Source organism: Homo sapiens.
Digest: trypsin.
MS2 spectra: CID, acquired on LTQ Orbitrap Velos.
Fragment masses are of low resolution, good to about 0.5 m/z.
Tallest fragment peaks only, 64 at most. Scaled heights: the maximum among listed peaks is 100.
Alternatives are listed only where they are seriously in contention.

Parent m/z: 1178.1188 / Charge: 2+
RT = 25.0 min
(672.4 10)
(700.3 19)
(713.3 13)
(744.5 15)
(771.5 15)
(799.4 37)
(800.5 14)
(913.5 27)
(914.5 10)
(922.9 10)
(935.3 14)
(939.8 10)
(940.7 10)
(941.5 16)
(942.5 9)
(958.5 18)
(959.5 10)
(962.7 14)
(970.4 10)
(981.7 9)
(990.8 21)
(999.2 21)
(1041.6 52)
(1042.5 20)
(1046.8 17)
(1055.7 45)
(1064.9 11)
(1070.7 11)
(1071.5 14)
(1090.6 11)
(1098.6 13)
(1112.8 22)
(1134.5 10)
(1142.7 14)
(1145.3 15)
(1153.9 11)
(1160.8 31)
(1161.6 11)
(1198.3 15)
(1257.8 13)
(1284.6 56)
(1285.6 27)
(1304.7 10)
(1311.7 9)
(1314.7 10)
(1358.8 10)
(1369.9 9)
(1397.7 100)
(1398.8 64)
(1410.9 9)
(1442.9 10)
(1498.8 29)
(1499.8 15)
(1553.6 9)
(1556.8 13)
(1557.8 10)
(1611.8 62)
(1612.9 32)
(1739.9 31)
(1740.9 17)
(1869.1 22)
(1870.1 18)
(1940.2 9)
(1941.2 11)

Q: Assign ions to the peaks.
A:
672.4	a6
700.3	b6
744.5	y7
771.5	a7
799.4	b7
800.5	b7+i
913.5	b8
914.5	b8+i
941.5	y9-17
942.5	y9-17+i
958.5	y9
959.5	y9+i
999.2	b18^2
1041.6	b9
1042.5	b9+i
1055.7	b19^2
1071.5	y10
1098.6	b10
1257.8	y11
1284.6	b11
1285.6	b11+i
1314.7	y12
1397.7	b12
1398.8	b12+i
1442.9	y13
1498.8	b13
1499.8	b13+i
1556.8	y14
1557.8	y14+i
1611.8	b14
1612.9	b14+i
1739.9	b15
1740.9	b15+i

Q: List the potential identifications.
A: RVEESVVNQGWITLQEAGINL 99%

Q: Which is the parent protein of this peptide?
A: Bifunctional ligase/repressor BirA (birA, P06709, Escherichia coli), residues 213 to 233.

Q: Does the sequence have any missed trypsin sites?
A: n = 1; after R1.